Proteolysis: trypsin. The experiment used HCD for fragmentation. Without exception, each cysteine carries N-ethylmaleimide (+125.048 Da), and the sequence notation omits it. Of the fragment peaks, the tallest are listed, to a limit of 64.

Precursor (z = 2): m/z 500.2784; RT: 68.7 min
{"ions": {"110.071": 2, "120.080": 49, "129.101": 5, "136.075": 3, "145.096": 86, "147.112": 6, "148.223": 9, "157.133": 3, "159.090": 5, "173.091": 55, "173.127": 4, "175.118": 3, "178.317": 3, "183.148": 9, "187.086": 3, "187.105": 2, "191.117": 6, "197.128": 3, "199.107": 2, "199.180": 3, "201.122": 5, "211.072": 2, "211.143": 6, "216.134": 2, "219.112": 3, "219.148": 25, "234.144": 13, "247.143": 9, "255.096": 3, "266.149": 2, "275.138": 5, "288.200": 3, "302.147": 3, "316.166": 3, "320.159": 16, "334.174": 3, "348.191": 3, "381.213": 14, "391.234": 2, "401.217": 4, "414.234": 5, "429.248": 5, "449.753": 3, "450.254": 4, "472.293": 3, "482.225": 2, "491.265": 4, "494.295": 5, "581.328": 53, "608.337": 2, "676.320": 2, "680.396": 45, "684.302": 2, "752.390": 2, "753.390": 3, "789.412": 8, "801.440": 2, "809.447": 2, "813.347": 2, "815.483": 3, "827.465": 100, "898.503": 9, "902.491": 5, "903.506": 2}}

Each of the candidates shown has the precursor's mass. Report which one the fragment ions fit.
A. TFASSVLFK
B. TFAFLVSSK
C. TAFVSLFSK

C
Tally of matched b and y ions: 5 for A, 6 for B and 12 for C.

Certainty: secure, 99%
Fragment assignments: 827.465: y7; 145.096: a2; 173.091: b2; 581.328: y5; 120.080: imm(F); 680.396: y6; 219.148: internal FV-28; 320.159: b3; 381.213: y3; 234.144: y2; 898.503: y8; 247.143: internal FV; 147.112: y1; 191.117: internal AF-28; 201.122: internal SL; 494.295: y4; 414.234: y7^2; 129.101: y1-18; 401.217: b4-18; 173.127: internal SL-28; 348.191: internal SLF; 316.166: internal FVS-18; 449.753: y8^2; 219.112: internal AF; 334.174: internal FVS; 302.147: b3-18; 216.134: y2-18; 809.447: y7-18; 187.105: internal VS